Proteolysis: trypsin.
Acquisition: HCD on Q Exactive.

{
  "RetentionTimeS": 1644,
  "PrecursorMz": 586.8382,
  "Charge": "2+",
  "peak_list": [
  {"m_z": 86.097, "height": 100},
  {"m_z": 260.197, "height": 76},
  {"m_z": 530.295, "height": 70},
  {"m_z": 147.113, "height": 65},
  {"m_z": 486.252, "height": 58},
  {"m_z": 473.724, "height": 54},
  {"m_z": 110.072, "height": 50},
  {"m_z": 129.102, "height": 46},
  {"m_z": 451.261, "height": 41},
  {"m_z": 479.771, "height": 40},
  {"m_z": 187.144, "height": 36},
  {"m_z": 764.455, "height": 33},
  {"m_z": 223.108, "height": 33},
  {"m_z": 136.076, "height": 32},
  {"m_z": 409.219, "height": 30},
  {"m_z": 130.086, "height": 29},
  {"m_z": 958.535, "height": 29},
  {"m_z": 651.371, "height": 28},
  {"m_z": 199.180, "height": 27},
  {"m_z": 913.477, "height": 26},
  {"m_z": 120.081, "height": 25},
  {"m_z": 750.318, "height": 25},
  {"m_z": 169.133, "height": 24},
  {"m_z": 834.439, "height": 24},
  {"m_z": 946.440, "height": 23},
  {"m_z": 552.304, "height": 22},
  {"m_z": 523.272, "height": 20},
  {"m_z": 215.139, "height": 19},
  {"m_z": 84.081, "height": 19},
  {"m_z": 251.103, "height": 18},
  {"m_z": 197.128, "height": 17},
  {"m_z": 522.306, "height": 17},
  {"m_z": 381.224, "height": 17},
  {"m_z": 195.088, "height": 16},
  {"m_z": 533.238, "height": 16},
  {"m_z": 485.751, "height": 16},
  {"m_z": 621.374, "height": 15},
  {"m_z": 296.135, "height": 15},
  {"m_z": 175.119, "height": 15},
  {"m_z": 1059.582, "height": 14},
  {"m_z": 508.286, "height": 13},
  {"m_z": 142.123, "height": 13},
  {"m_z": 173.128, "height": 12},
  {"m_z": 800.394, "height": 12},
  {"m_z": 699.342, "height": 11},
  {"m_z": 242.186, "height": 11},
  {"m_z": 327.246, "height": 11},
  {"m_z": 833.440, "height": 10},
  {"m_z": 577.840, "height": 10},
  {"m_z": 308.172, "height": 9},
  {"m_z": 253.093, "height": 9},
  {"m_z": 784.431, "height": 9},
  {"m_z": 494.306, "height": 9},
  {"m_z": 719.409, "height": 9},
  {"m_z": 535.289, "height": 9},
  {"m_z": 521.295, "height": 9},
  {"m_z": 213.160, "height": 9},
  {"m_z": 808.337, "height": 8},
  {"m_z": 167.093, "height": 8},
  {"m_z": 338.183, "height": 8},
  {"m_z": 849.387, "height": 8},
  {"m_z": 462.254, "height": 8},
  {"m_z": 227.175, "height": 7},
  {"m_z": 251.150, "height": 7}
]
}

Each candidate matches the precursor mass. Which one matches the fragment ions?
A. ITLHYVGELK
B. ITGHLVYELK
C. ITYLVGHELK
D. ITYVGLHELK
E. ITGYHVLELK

ITGHLVYELK (B).

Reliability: 99%
Fragment ions:
immonium K-NH3	84.081
immonium L/I	86.097
immonium H	110.072
y1-H2O	129.102
y1-NH3	130.086
immonium Y	136.076
y1	147.113
internal-GH-CO	167.093
a2	187.144
internal-GH	195.088
b2-H2O	197.128
internal-LV	213.160
b2	215.139
y2-H2O	242.186
internal-HL	251.150
y2	260.197
internal-TGH	296.135
internal-GHL	308.172
a4	381.224
b4	409.219
y7++	451.261
y8++	479.771
a5	494.306
y9-H2O++	521.295
b5	522.306
y9++	530.295
y4	552.304
b6	621.374
y5	651.371
y6	764.455
b7	784.431
b8	913.477
y8	958.535
y9	1059.582